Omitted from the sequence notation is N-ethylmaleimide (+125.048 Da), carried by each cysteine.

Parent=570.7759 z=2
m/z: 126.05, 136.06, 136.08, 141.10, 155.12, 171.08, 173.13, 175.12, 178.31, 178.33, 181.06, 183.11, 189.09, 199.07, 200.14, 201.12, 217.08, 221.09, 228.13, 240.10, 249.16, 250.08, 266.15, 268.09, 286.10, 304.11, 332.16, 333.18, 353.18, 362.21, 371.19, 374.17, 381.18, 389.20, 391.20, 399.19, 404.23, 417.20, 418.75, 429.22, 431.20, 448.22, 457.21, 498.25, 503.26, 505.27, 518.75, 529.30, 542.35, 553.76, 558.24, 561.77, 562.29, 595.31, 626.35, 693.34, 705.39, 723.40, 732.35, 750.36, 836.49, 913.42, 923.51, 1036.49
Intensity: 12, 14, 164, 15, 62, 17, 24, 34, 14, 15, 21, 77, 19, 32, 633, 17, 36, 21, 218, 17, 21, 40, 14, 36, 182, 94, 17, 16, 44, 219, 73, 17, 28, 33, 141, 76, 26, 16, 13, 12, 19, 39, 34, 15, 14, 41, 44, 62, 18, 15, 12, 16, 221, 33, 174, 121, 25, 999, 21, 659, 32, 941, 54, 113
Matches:
* NLYGMGTSAAR (99%)
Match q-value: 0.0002 | Precursor neutral mass: 1139.537 Da | Termini: one end was not made by the enzyme
Peak annotations:
Y immonium	136.08
TS-H2O internal	171.08
y1	175.12
TS internal	189.09
a2	200.14
YG internal	221.09
b2	228.13
b3-NH3	374.17
b3	391.20
y4	404.23
b4-NH3	431.20
b4	448.22
y9^2	457.21
y5	505.27
precursor-H2O^2	561.77
y6	562.29
y7	693.34
y8-H2O	732.35
y8	750.36
y9	913.42

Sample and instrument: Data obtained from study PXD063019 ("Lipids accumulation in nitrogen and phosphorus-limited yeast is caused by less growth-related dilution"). Organisms in this study: Yarrowia lipolytica and Rhodotorula toruloides. The sample: strain: IFO0880; material: cells; method: label-free data-dependent acquisition, Orbitrap Fusion Lumos. Protease: trypsin. Which fragmentation method? HCD.